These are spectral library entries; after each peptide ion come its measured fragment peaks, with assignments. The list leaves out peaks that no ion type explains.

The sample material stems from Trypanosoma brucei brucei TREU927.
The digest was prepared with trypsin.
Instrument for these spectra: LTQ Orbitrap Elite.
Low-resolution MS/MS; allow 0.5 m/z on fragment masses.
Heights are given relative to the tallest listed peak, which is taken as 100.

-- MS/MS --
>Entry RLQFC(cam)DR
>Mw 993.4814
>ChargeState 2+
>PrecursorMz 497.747
# m/z | intensità | assegnazione
157.1 | 3 | y1-H2O
158.1 | 3 | y1-NH3
175.0 | 35 | y1
398.3 | 5 | b3
399.2 | 2 | b3 iso1
433.3 | 3 | y3-NH3
489.1 | 100 | p-H2O++
545.4 | 7 | b4
546.4 | 2 | b4 iso1
597.4 | 4 | y4
705.4 | 4 | b5
706.5 | 2 | b5 iso1
725.4 | 5 | y5
726.4 | 3 | y5 iso1
803.4 | 6 | b6-NH3
804.5 | 3 | b6-NH3 iso1
820.4 | 35 | b6
821.5 | 14 | b6 iso1
838.4 | 14 | y6
839.5 | 4 | y6 iso1
Match confidence: 0.99

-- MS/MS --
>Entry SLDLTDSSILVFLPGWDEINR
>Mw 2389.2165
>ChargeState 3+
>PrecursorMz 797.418
# m/z | intensità | assegnazione
531.4 | 6 | y4
573.1 | 6 | b11++
646.5 | 21 | y5 or b12++
673.5 | 10 | y11++
703.3 | 11 | b13++
729.9 | 8 | y12++
832.5 | 8 | y6
873.7 | 6 | y15++
889.4 | 6 | y7
932.6 | 7 | b9
969.6 | 8 | y8-NH3
970.7 | 5 | y8-NH3 iso1
986.5 | 100 | y8
987.6 | 34 | y8 iso1
1045.5 | 7 | b10
1099.6 | 10 | y9
1126.7 | 6 | b11-H2O
1144.8 | 15 | b11
1145.7 | 12 | b11 iso1
1291.7 | 15 | b12
1292.8 | 11 | b12 iso1
1404.9 | 9 | b13
Match confidence: 0.90

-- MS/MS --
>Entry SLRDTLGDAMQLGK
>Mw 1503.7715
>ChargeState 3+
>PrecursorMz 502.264
# m/z | intensità | assegnazione
204.1 | 26 | y2
317.2 | 28 | y3
324.2 | 20 | y6++
343.8 | 40 | b6++
372.4 | 14 | b7++
410.4 | 28 | y8++
429.8 | 53 | b8++
445.4 | 44 | y4
456.5 | 46 | b9-H2O++
465.4 | 100 | b9++
472.3 | 11 | b4
573.3 | 15 | b5
576.3 | 67 | y5
577.4 | 23 | y5 iso1
595.0 | 30 | b11++
647.4 | 31 | y6
651.6 | 41 | b12++
652.8 | 22 | y12++
819.4 | 51 | y8
820.5 | 12 | y8 iso1
929.6 | 12 | b9
Match confidence: 0.99

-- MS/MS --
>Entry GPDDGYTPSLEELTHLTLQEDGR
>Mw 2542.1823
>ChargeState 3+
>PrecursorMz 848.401
# m/z | intensità | assegnazione
270.2 | 9 | b3
385.2 | 7 | b4
605.3 | 7 | b6
688.3 | 11 | b7-H2O or b13++
706.4 | 10 | b7 or y12++
717.4 | 6 | y6
818.4 | 12 | y7
819.4 | 6 | y7 iso1
827.4 | 6 | y14++
829.5 | 12 | y22+++
919.7 | 100 | y16++
931.3 | 9 | y8
970.3 | 64 | y17++
1051.9 | 28 | y18++
1080.4 | 25 | y19++
1128.8 | 6 | y20-H2O++
1137.8 | 30 | y20++
1195.4 | 15 | y21++
Match confidence: 0.99